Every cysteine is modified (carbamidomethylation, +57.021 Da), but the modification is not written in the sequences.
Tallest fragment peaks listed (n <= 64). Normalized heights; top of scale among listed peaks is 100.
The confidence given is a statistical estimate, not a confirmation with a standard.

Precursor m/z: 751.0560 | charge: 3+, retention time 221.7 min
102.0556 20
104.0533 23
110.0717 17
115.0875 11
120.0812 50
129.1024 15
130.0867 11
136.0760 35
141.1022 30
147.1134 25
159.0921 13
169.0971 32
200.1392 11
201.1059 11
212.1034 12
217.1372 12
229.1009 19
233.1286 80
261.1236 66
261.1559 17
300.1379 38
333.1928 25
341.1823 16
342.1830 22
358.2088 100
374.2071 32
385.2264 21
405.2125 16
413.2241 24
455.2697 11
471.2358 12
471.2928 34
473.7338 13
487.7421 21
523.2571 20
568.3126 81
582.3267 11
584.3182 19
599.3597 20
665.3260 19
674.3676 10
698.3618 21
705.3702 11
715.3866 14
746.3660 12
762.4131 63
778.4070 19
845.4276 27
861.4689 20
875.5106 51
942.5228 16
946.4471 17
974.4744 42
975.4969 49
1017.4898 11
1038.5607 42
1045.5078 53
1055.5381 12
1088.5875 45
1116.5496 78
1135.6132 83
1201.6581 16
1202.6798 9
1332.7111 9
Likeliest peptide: VSFHLNFEAAPYLYQLPNK
Assignment confidence: 0.99
Modifications: none
Elemental formula: C108H155N25O28
Calculated monoisotopic mass: 2250.1473 Da
Mass error: -0.5 ppm
Matched intensity: 69%
Bond coverage: 15 of 18
Protein: Sacsin (SACS, Q9NZJ4)
Position in protein: 2359-2377
Precursor neutral mass: 2250.146 Da
Order taken from the database: V1-H4
Matched peaks:
102.0556 20 Imm-E
104.0533 23 unassigned
110.0717 17 Imm-H
115.0875 11 unassigned
120.0812 50 Imm-F
129.1024 15 y1-H2O
130.0867 11 y1-NH3
136.0760 35 Imm-Y
141.1022 30 unassigned
147.1134 25 y1
159.0921 13 unassigned
169.0971 32 b2-H2O
200.1392 11 unassigned
201.1059 11 unassigned
212.1034 12 internal PN
217.1372 12 unassigned
229.1009 19 unassigned
233.1286 80 internal PY-CO
261.1236 66 internal PY
261.1559 17 y2
300.1379 38 unassigned
333.1928 25 unassigned
341.1823 16 y3-NH3
342.1830 22 unassigned
358.2088 100 y3
374.2071 32 internal PYL
385.2264 21 unassigned
405.2125 16 internal LYQ
413.2241 24 unassigned
455.2697 11 unassigned
471.2358 12 b4
471.2928 34 y4
473.7338 13 unassigned
487.7421 21 b8 2+
523.2571 20 b9 2+
568.3126 81 y9 2+
582.3267 11 y5-NH3
584.3182 19 b5
599.3597 20 y5
665.3260 19 internal PYLYQ
674.3676 10 unassigned
698.3618 21 b6
705.3702 11 unassigned
715.3866 14 unassigned
746.3660 12 unassigned
762.4131 63 y6
778.4070 19 unassigned
845.4276 27 b7
861.4689 20 unassigned
875.5106 51 y7
942.5228 16 unassigned
946.4471 17 unassigned
974.4744 42 b8
975.4969 49 unassigned
1017.4898 11 unassigned
1038.5607 42 y8
1045.5078 53 b9
1055.5381 12 unassigned
1088.5875 45 unassigned
1116.5496 78 b10
1135.6132 83 y9
1201.6581 16 unassigned
1202.6798 9 unassigned
1332.7111 9 unassigned

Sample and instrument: Species sampled: Homo sapiens. Recorded for this sample: material: cell line; strain: TOV112D. Proteins were subjected to digestion with trypsin. The technique used to fragment the peptides was HCD.